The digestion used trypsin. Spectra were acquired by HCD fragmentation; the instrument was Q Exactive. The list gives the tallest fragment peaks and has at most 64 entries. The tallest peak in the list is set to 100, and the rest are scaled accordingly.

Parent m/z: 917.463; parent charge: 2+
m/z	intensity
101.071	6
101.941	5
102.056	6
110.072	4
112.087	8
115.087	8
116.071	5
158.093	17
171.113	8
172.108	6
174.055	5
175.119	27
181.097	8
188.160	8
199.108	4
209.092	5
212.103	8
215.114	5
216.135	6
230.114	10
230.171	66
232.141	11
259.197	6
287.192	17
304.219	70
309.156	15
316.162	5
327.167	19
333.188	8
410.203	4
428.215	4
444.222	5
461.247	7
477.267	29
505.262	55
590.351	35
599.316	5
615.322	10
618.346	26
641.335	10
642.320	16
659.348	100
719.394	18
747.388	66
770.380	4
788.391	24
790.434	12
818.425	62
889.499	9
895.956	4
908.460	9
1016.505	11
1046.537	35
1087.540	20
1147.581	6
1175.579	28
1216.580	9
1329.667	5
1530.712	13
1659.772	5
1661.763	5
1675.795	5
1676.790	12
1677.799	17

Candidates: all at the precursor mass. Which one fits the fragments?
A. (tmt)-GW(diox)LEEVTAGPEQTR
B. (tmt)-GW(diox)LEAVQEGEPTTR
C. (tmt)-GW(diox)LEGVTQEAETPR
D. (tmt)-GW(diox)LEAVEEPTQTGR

The peptide is (tmt)-GW(diox)LEAVEEPTQTGR (D).

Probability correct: 90%
Peak annotations: 175.119 is y1, 232.141 is y2, 333.188 is y3, 461.247 is y4, 659.348 is y6, 788.391 is y7, 1016.505 is y9, 1087.540 is y10, 1216.580 is y11, 1329.667 is y12, 287.192 is b1, 505.262 is b2, 618.346 is b3, 747.388 is b4, 818.425 is b5, 1046.537 is b7, 1175.579 is b8, 158.093 is y1-NH3, 215.114 is y2-NH3, 316.162 is y3-NH3, 444.222 is y4-NH3, 641.335 is y6-H2O, 642.320 is y6-NH3, 770.380 is y7-H2O, 1530.712 is y13-NH3, 259.197 is a1, 477.267 is a2, 590.351 is a3, 719.394 is a4, 790.434 is a5, 1147.581 is a8, 908.460 is precursor-H2O²⁺, 171.113 is internal AV, 181.097 is internal PT-H2O, 199.108 is internal PT, 212.103 is internal TQ-H2O, 230.114 is internal TQ, 309.156 is internal PTQ-H2O, 327.167 is internal PTQ, 428.215 is internal PTQT, 101.071 is imm. Q, 102.056 is imm. E, 112.087 is imm. R-NH3, 230.171 is whole tag